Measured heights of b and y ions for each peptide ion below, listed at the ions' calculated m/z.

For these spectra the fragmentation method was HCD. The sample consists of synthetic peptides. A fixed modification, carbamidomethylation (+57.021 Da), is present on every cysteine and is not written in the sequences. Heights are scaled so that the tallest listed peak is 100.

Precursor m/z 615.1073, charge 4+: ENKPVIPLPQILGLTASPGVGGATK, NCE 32
147.1128 17 y1
248.1605 5 y2
343.6952 63 y8^2+
372.1878 10 b3
387.2112 15 y9^2+
389.7265 32 b7^2+
433.2405 15 y5
446.2686 7 b8^2+
532.3090 5 y6
558.8242 17 b10^2+
568.3090 22 b5
589.3304 22 y7
614.8484 100 y14^2+
671.9083 3 b12^2+
681.3930 59 b6
686.3832 81 y8
700.4190 14 b13^2+
773.4152 39 y9
778.4457 22 b7
783.9461 25 y17^2+
844.4523 24 y10
891.5298 46 b8
945.5000 25 y11
1115.6055 17 y13
1116.6411 14 b10
1228.6896 7 y14
1229.7252 8 b11
1341.7737 5 y15

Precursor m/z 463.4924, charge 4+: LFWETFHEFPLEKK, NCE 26
147.1128 12 y1
261.1598 22 b2
275.2078 19 y2
307.6972 16 y5^2+
381.2314 5 y6^2+
404.2504 11 y3
425.8959 1 y10^3+
468.9101 1 y11^3+
514.2822 17 y8^2+
517.3344 9 y4
530.9365 32 y12^3+
579.9594 23 y13^3+
587.8164 11 y9^2+
614.3872 42 y5
638.3402 47 y10^2+
702.8615 100 y11^2+
761.4556 14 y6
795.9012 37 y12^2+
890.4982 10 y7
1027.5571 4 y8

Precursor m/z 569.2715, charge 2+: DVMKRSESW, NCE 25
205.0972 22 y1
215.1026 39 b2
292.1292 32 y2
346.1431 5 b3
396.7036 7 y6^2+
423.7105 14 b7^2+
462.2238 100 y7^2+
467.2266 38 b8^2+
508.2038 2 y4
511.7580 75 y8^2+
630.3392 6 b5
664.3049 21 y5
717.3712 2 b6
792.3999 27 y6
846.4138 18 b7
923.4404 42 y7
933.4459 9 b8

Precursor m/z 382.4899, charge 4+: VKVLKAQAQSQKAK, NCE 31
147.1128 41 y1
218.1499 39 y2
228.1707 24 b2
281.1714 6 y5^2+
327.2391 6 b3
345.2007 5 y6^2+
346.2449 29 y3
363.2121 8 y10^3+
380.7192 11 y7^2+
400.9068 14 y11^3+
419.7791 4 b8^2+
433.9296 25 y12^3+
440.3231 3 b4
444.7485 7 y8^2+
474.3035 12 y4
476.6279 30 y13^3+
480.2671 31 y9^2+
544.3146 100 y10^2+
561.3355 67 y5
600.8566 98 y11^2+
650.3908 16 y12^2+
689.3940 20 y6
760.4312 30 y7
888.4897 10 y8
959.5269 30 y9
1087.6218 2 y10

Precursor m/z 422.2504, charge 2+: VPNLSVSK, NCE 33
147.1128 15 y1
197.1284 5 b2
234.1448 17 y2
311.1714 2 b3
333.2133 7 y3
372.7162 100 y7^2+
420.2453 17 y4
511.2875 4 b5
533.3293 19 y5
647.3723 37 y6
744.4250 30 y7

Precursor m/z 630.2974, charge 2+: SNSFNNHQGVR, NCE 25
175.1190 31 y1
202.0822 28 b2
289.1143 20 b3
331.2088 42 y3
412.7097 8 y7^2+
459.2674 39 y4
486.2439 44 y8^2+
529.7599 100 y9^2+
550.2256 6 b5
586.7814 19 y10^2+
596.3263 29 y5
664.2686 5 b6
710.3693 24 y6
801.3275 25 b7
824.4122 54 y7
929.3860 21 b8
971.4806 20 y8
1058.5126 29 y9
1085.4760 21 b10